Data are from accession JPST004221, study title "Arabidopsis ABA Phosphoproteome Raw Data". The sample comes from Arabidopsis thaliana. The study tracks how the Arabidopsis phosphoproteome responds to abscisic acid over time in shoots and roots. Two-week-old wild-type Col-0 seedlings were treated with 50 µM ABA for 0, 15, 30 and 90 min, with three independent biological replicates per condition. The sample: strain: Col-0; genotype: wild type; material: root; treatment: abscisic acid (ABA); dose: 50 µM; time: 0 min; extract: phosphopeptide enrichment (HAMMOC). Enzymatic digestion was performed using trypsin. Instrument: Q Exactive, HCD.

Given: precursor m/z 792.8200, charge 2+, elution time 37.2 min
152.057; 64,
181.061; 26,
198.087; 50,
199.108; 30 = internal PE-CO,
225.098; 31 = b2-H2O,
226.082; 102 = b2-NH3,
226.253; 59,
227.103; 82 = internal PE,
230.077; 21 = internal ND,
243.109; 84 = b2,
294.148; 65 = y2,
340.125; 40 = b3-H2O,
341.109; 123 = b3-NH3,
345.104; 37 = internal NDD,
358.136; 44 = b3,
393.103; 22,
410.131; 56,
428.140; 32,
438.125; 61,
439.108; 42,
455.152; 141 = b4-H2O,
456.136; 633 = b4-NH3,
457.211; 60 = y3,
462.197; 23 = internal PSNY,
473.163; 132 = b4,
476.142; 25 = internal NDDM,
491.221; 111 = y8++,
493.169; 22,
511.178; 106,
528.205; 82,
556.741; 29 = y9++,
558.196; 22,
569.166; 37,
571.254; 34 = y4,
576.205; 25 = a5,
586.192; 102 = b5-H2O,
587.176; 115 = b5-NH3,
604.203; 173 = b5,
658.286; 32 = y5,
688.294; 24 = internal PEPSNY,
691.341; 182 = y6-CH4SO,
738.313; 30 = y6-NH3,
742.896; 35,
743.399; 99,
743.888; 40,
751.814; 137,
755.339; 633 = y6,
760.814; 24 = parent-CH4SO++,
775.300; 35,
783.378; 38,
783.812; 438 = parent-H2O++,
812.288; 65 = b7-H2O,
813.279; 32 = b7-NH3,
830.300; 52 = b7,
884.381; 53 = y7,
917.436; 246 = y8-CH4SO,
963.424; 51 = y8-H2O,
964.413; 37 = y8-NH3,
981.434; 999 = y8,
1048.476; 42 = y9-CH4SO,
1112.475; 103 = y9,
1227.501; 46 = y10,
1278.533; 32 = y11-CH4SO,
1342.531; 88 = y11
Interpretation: QNDDMPEPSNYM(ox)K (99%)
PTMs: oxidation on M12; Matched intensity: 84%; Source protein: MLP-like protein 328 (MLP328, Q9ZVF3); Location: 123-135; Organism: Arabidopsis thaliana; Precursor neutral mass: 1583.625 Da; Residues the ladder does not order: Q1-N2, M12-K13